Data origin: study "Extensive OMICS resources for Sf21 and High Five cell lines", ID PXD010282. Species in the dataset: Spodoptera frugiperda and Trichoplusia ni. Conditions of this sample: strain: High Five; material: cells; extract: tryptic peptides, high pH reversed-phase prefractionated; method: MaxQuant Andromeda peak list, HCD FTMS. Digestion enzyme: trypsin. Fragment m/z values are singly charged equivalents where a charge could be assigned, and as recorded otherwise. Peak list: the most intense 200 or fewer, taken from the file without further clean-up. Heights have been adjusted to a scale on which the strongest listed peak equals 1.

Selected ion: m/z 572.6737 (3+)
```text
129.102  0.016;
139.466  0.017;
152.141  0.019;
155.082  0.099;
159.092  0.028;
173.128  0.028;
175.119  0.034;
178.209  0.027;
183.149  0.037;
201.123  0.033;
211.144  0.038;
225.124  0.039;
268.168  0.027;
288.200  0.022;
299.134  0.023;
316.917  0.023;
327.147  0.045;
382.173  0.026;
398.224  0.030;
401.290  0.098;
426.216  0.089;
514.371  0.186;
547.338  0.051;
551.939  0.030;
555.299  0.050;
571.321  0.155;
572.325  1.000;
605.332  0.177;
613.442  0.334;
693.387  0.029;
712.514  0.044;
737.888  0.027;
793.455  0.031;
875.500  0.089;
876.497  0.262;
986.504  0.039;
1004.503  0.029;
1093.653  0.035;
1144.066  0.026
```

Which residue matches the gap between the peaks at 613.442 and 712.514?
The separation is 99.072, consistent with valine (V) at residue mass 99.068.

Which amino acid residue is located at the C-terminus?
Arginine, written R.

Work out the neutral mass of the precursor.
It comes to 1714.999 Da, via (m/z − 1.00728) × 3.

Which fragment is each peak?
y5 (613.44) | y4 (514.37) | b6 (605.33) | int(PG) (155.08) | y3 (401.29) | y11-H2O(2+) (547.34) | y6 (712.51) | b11-H2O (986.50) | b2 (211.14) | a2 (183.15) | y1 (175.12) | int(TV) (201.12) | y16-NH3(2+) (793.46) | b11 (1004.50) | int(TV-CO) (173.13) | int(PGSG) (299.13) | y2 (288.20)

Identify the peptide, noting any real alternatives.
{"LPPEPAPGSGTVVLLIR": 0.99}

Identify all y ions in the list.
y1, y2, y3, y4, y5 and y6.

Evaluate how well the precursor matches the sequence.
The deviation from the calculated m/z of 572.6733 is +0.6 ppm.